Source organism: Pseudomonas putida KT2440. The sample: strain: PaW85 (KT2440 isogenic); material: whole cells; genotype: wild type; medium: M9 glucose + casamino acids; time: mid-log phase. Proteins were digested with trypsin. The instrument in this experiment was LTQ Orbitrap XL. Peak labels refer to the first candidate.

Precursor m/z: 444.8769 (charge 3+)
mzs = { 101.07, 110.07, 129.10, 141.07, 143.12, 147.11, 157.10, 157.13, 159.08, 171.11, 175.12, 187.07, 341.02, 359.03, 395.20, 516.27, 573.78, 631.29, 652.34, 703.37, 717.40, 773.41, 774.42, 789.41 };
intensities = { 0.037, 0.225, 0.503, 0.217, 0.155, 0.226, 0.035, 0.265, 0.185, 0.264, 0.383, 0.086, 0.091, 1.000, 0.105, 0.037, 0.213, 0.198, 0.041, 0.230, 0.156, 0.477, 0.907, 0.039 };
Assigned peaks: 175.12 y1 +R, 652.34 y5, 395.20 y6 2+ +H, 516.27 y8 2+ +LE, 573.78 y9 2+ +D, 631.29 y10 2+ +D, 187.07 b2 +AD, 159.08 a2, 110.07 imm H
Peptide: ADDLEHYKGER [probable]
Elemental formula: C56H85N17O21 | Calculated monoisotopic mass: 1331.6106 Da | Error: -1.3 ppm | Matched intensity: 24% | Backbone bonds with an ion: 6 of 10 | Stretches of unproven order: L4-E5, Y7-E10